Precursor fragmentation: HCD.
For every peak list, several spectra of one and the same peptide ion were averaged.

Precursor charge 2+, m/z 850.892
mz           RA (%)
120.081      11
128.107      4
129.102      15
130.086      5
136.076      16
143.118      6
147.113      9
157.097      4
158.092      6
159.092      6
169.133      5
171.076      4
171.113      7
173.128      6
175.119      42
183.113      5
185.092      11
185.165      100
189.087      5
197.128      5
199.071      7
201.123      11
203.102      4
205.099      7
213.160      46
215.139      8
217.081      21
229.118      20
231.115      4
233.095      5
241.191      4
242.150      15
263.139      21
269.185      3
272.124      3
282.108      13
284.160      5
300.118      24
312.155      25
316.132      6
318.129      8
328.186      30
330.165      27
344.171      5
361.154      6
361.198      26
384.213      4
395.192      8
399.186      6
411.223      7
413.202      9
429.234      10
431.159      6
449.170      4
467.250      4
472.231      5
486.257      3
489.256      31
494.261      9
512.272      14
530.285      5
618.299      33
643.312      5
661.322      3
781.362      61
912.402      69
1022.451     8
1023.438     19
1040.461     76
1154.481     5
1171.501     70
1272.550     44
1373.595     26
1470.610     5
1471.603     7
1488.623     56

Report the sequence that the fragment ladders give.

A neutral mass of 1699.769 Da follows from the precursor at m/z 850.892 with charge 2+.

y ladder from the C-terminus, baseline water + proton = 19.018:
y1 175.119: +156.101 = R
y2 361.198: +186.079 = W
y3 489.256: +128.058 = Q
y4 618.299: +129.043 = E
y5 781.362: +163.063 = Y
y6 912.402: +131.040 = M
y7 1040.461: +128.059 = Q
y8 1171.501: +131.040 = M
y9 1272.550: +101.049 = T
y10 1373.595: +101.045 = T
y11 1488.623: +115.028 = D
Last y ion to whole peptide (MH+): 212.15 = maybe L/I + V; order not shown

b series, read from the N-terminus, starting from a proton (1.007):
b2 213.160: +212.153 = maybe L/I + V; order not shown
b3 328.186: +115.026 = D
b4 429.234: +101.048 = T
b5 530.285: +101.051 = T
b6 661.322: +131.037 = M

These steps get as far as <gap 212.153>DTTMQMYEQWR, leaving the gaps open.

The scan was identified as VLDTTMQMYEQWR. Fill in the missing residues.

The gap of 212.153 is VL, calculated 212.152.
Calculated mass 1699.770 Da; observed 1699.769 Da.

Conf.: secure
Peaks accounted for:
ion	m/z
a2	185.165
y7	1040.461
y8	1171.501
y6	912.402
y5	781.362
y11	1488.623
b2	213.160
y9	1272.550
y1	175.119
y4	618.299
y3	489.256
b3	328.186
LDT internal	330.165
y2	361.198
y10	1373.595
LDT-H2O internal	312.155
DTT-H2O internal	300.118
DT internal	217.081
LD internal	229.118
y7-NH3	1023.438
immonium Y	136.076
b5-H2O	512.272
LD-CO internal	201.123
TT-H2O internal	185.092
b4	429.234
DTT internal	318.129
y7-H2O	1022.451
y11-NH3	1471.603
DT-H2O internal	199.071
b4-H2O	411.223
TM-CO internal	205.099
y1-NH3	158.092
TMQ internal	361.154
immonium W	159.092
y11-H2O	1470.610
y2-NH3	344.171
DT-CO internal	189.087
y3-NH3	472.231
y8-NH3	1154.481
b5	530.285
b6-H2O	643.312
TM internal	233.095
TT internal	203.102
DTTM internal	449.170
b6	661.322